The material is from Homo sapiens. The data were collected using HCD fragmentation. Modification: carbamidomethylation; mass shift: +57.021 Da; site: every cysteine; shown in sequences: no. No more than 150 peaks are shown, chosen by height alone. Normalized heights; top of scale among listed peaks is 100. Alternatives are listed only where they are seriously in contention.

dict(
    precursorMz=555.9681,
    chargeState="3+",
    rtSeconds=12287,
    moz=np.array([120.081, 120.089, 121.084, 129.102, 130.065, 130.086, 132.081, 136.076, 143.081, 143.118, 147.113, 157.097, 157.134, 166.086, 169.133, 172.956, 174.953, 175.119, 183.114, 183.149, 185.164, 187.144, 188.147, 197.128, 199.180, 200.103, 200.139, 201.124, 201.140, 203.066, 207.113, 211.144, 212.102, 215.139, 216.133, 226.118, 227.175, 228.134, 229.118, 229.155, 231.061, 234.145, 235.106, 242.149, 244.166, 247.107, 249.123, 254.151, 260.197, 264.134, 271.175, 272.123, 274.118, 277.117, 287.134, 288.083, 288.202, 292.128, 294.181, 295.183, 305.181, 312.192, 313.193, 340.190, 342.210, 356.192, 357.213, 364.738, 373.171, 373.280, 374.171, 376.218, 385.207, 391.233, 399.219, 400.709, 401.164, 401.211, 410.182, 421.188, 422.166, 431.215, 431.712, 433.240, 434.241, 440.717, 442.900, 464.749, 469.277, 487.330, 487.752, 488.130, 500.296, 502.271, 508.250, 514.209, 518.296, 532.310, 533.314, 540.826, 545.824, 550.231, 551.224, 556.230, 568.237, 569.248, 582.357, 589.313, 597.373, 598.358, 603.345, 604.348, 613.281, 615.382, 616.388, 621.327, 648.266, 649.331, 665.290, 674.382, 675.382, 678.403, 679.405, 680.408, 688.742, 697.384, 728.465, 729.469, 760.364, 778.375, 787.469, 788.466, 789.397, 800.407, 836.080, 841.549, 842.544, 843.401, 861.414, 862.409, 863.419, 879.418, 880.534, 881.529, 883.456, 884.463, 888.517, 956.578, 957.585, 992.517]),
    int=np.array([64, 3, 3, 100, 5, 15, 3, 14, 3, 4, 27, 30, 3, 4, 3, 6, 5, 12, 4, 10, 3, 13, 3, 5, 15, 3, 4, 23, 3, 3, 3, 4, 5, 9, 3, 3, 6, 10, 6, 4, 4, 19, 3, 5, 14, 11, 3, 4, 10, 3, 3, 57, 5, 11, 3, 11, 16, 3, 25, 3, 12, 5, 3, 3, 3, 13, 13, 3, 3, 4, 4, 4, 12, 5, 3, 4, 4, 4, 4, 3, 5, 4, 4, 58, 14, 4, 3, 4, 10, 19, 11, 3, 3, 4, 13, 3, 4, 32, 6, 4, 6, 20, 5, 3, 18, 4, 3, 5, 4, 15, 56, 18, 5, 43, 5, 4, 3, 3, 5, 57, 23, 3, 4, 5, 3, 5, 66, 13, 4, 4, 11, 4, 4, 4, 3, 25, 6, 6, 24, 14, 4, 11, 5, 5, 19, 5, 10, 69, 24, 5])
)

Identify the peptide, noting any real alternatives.
- QYFEPLTLAAVGAASK (confidence 0.99)

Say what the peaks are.
147.113 is y1, 234.145 is y2, 305.181 is y3, 376.218 is y4, 433.240 is y5, 532.310 is y6, 603.345 is y7, 674.382 is y8, 787.469 is y9, 888.517 is y10, 292.128 is b2, 568.237 is b4, 665.290 is b5, 778.375 is b6, 879.418 is b7, 992.517 is b8, 129.102 is y1-H2O, 130.086 is y1-NH3, 216.133 is y2-H2O, 540.826 is y12-H2O^2, 274.118 is b2-H2O, 421.188 is b3-H2O, 422.166 is b3-NH3, 550.231 is b4-H2O, 648.266 is b5-NH3, 760.364 is b6-H2O, 861.414 is b7-H2O, 264.134 is a2, 200.103 is GAA internal, 228.134 is AVG internal, 242.149 is AAV internal, 287.134 is GAAS internal, 294.181 is PLT-H2O internal, 312.192 is PLT internal, 357.213 is TLAA internal, 374.171 is FEP internal, 120.081 is imm(F), 136.076 is imm(Y), 121.084 is imm(F)+i, 295.183 is PLT-H2O internal+i, 434.241 is y5+i, 533.314 is y6+i, 604.348 is y7+i, 675.382 is y8+i, 788.466 is y9+i, 862.409 is b7-H2O+i, 863.419 is b7-H2O+2i

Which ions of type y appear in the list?
y1, y2, y3, y4, y5, y6, y7, y8, y9 and y10.

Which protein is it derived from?
Talin-1 (TLN1, Q9Y490), residues 1736 to 1751.

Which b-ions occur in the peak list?
b2, b4, b5, b6, b7 and b8.

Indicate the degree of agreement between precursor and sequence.
Computed m/z 555.9664, giving +3.1 ppm error.